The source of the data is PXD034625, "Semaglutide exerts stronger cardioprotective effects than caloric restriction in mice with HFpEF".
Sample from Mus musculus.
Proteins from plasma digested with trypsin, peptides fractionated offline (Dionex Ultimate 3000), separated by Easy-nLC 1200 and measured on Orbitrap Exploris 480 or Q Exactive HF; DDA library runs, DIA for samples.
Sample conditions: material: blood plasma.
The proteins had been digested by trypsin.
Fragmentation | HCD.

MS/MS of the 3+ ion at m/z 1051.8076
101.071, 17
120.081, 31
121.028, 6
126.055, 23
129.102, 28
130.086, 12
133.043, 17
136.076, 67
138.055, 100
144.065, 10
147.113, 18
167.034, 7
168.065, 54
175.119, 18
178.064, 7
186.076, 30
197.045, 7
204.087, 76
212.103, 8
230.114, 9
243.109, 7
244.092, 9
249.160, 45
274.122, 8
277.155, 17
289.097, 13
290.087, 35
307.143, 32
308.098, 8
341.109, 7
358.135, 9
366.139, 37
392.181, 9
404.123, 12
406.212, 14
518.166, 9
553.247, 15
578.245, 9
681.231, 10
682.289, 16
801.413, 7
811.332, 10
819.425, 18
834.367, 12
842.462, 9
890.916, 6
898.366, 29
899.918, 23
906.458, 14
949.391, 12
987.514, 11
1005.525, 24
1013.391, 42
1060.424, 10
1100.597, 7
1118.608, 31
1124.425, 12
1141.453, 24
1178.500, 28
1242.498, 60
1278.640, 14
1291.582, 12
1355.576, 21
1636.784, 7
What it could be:
* YLDGEKLSVLC(cam)QDNYLTQDSEEM(ox)VC(cam)K: very strong, 99%
Chemical formula: C132H209N33O50S3
Calculated monoisotopic mass: 3152.3988 Da
Matched intensity: 62%
Bond coverage: 19 of 25
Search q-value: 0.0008
Taxon: Mus musculus
Neutral mass: 3152.401 Da
Interpreted peaks:
- 101.071: imm Q
- 129.102: y1-H2O
- 130.086: y1-NH3
- 133.043: imm C(cam)
- 136.076: imm Y
- 147.113: y1
- 212.103: internal-TQ-H2O
- 230.114: internal-TQ
- 244.092: internal-QD
- 249.160: a2
- 274.122: internal-LC(cam)
- 277.155: b2
- 289.097: internal-C(cam)Q
- 307.143: y2
- 358.135: internal-QDN
- 392.181: b3
- 404.123: internal-C(cam)QD
- 406.212: y3
- 518.166: internal-C(cam)QDN
- 553.247: y4
- 578.245: b5
- 682.289: y5
- 801.413: b7-H2O
- 811.332: y6
- 819.425: b7
- 834.367: y7-CH4SO
- 890.916: b15-H2O++
- 898.366: y7
- 899.918: b15++
- 906.458: b8
- 949.391: y8-CH4SO
- 987.514: b9-H2O
- 1005.525: b9
- 1013.391: y8
- 1100.597: b10-H2O
- 1118.608: b10
- 1124.425: y9-NH3
- 1141.453: y9
- 1178.500: y10-CH4SO
- 1242.498: y10
- 1278.640: b11
- 1291.582: y11-CH4SO
- 1355.576: y11